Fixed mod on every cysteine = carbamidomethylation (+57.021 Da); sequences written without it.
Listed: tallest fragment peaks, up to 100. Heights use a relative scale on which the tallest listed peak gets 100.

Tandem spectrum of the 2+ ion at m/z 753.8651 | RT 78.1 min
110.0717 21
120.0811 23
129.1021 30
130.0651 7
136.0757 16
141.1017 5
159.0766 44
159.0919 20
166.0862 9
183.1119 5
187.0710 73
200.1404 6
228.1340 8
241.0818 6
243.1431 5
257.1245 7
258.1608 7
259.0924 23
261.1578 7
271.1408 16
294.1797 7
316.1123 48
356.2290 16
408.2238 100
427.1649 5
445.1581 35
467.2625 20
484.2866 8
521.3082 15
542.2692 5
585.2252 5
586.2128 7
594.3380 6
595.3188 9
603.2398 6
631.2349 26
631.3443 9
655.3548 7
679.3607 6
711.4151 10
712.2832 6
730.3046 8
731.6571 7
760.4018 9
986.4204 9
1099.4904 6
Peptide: DAEEWVQQLK[GG]F, secure
PTMs: a diglycine remnant of ubiquitin on K10
Chemical formula: C68H99N17O22
Calculated mass: 1505.7151 Da
Precursor mass error: +0.4 ppm
Bond coverage: 8 of 10
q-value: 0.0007
Protein: Src kinase-associated phosphoprotein 2 (Skap2, Q3UND0)
Protein's organism: Mus musculus
Measured neutral mass: 1505.716 Da
Peak labels: 166.09 = y1; 408.22 = y2; 521.31 = y3; 187.07 = b2; 316.11 = b3; 445.16 = b4; 631.23 = b5; 730.30 = b6; 986.42 = b8; 760.40 = y5-NH3; 159.08 = a2; 603.24 = a5; 200.14 = int VQ-CO; 228.13 = int VQ; 241.08 = int EE-H2O; 257.12 = int QQ; 259.09 = int EE; 356.23 = int LK[GG]; 484.29 = int QLK[GG]; 542.27 = int WVQQ; 120.08 = F immonium; 159.09 = W immonium

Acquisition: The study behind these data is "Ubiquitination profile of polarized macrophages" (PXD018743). Sampled organism(s): Mus musculus. Conditions of this sample: material: macrophages; treatment: lipopolysaccharide; extract: K-ε-GG ubiquitin remnant peptide enrichment. Enzymatic digestion was performed using trypsin. Spectra from Q Exactive, fragmentation method HCD.